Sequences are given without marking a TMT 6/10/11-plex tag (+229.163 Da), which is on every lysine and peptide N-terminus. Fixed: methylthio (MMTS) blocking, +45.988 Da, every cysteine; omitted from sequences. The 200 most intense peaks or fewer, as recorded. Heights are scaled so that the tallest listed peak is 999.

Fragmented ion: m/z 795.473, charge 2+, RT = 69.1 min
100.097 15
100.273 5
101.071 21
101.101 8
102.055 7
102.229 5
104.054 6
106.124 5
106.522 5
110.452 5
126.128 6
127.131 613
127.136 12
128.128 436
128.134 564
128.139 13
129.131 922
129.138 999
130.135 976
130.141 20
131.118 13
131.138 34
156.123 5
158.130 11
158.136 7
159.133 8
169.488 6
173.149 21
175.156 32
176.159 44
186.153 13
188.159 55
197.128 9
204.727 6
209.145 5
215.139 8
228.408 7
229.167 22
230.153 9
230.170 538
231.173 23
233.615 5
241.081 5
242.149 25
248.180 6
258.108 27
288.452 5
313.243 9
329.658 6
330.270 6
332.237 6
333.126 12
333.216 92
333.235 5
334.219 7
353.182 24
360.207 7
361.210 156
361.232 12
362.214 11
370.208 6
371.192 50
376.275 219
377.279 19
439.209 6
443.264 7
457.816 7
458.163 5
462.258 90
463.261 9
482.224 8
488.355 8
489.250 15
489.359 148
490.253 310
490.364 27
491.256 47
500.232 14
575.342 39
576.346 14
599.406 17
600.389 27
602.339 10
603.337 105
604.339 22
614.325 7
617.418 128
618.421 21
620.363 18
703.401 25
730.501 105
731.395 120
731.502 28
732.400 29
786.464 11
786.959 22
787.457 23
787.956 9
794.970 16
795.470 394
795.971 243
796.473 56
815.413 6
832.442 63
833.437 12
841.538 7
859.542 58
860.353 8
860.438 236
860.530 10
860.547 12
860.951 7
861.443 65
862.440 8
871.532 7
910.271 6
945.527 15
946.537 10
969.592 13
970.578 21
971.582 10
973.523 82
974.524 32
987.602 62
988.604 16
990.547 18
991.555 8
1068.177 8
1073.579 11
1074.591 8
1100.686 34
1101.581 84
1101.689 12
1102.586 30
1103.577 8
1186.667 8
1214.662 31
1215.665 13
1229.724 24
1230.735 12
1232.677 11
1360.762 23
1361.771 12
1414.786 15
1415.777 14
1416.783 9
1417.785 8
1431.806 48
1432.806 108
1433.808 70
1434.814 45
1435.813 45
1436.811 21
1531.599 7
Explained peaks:
- y1 +K, 376.275
- y2 +L, 489.359
- y3 +Q, 617.418
- y4 +I, 730.501
- y5 +E, 859.542
- y6 +Q, 987.602
- y7 +I, 1100.686
- y8 +E, 1229.724
- b1 +M, 361.210
- b2 +E, 490.253
- b3 +I, 603.337
- b4 +Q, 731.395
- b5 +E, 860.438
- b6 +I, 973.523
- b7 +Q, 1101.581
- b8 +L, 1214.662
- y3-H2O, 599.406
- y3-NH3, 600.389
- y5-H2O, 841.538
- y6-H2O, 969.592
- y6-NH3, 970.578
- a1, 333.216
- a2, 462.258
- a3, 575.342
- a4, 703.401
- a5, 832.442
- a6, 945.527
- a7, 1073.579
- a8, 1186.667
- precursor-H2O^2+, 786.464
- precursor-NH3^2+, 786.959
- precursor^2+, 795.470
- IQ internal, 242.149
- QE internal, 258.108
- EIQ-H2O internal, 353.182
- EIQ internal, 371.192
- EIQE internal, 500.232
- imm Q, 101.071
- imm E, 102.055
- imm M, 104.054
- intact tag, 230.170
- tag reporter, 126.128
- tag reporter, 127.131
- tag reporter, 127.136
- tag reporter, 128.128
- tag reporter, 128.134
- tag reporter, 128.139
- tag reporter, 129.131
- tag reporter, 129.138
- tag reporter, 130.135
- tag reporter, 130.141
- tag reporter, 131.138
- intact tag iso1, 231.173
- a1 iso1, 334.219
- b1 iso1, 362.214
- y1 iso1, 377.279
- a2 iso1, 463.261
- y2 iso1, 490.364
- b2 iso1, 491.256
- a3 iso1, 576.346
- b3 iso1, 604.339
- y3 iso1, 618.421
- y4 iso1, 731.502
- b4 iso1, 732.400
- precursor-NH3^2+ iso1, 787.457
- precursor-NH3^2+ iso2, 787.956
- precursor^2+ iso1, 795.971
- precursor^2+ iso2, 796.473
- a6 iso1, 946.537
- y6-NH3 iso1, 971.582
- b6 iso1, 974.524
- y6 iso1, 988.604
- a7 iso1, 1074.591
- y7 iso1, 1101.689
- b7 iso1, 1102.586
- b8 iso1, 1215.665
- y8 iso1, 1230.735
Leading candidate: MEIQEIQLK
Reliability: 0.50
Lower-ranked matches: MELQEIQLK (0.50)
Precursor neutral mass: 1588.931 Da

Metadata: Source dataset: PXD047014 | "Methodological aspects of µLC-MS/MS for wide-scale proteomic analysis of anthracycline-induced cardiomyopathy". The sample analysed here came from Oryctolagus cuniculus. Sample details: strain: New Zealand White; material: left ventricular myocardium; tmt channels: daunorubicin-treated and saline control, 3 animals each. Protease for the digest: trypsin. Instrument: Q Exactive; fragmentation: HCD.